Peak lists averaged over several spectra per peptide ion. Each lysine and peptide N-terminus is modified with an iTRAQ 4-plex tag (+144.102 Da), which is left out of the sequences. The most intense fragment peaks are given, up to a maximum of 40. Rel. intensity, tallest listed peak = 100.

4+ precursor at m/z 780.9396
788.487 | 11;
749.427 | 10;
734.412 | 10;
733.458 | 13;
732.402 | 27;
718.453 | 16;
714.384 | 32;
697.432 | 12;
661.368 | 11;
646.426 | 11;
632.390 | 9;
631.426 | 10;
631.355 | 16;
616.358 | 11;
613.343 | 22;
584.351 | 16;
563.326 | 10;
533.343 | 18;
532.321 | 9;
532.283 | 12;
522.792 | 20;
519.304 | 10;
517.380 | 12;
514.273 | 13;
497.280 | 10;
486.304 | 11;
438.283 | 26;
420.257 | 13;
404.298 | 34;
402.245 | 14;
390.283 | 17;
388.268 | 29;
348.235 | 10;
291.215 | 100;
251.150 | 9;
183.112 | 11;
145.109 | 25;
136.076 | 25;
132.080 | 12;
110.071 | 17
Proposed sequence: QTASVTLQAIAAQNAAVQAVNAHSNILK (confidence 90%)
PTMs: only the fixed ones
Elemental formula: C129[13C]6H230N40[15N]2O42
Monoisotopic mass: 3119.7295 Da
Bonds covered: 8 of 27
Residues the ladder does not order: Q1-S4, L7-H23
Peak assignments: 110.071 -> H immonium | 145.109 -> cleaved tag | 291.215 -> y1 | 404.298 -> y2 | 514.273 -> b4-H2O | 517.380 -> y3 | 532.283 -> b4 | 613.343 -> b5-H2O | 631.355 -> b5 | 631.426 -> y4 | 661.368 -> y11-NH3^2 | 714.384 -> b6-H2O | 718.453 -> y5 | 732.402 -> b6

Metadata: organism=Plasmodium falciparum. Fragmentation: HCD.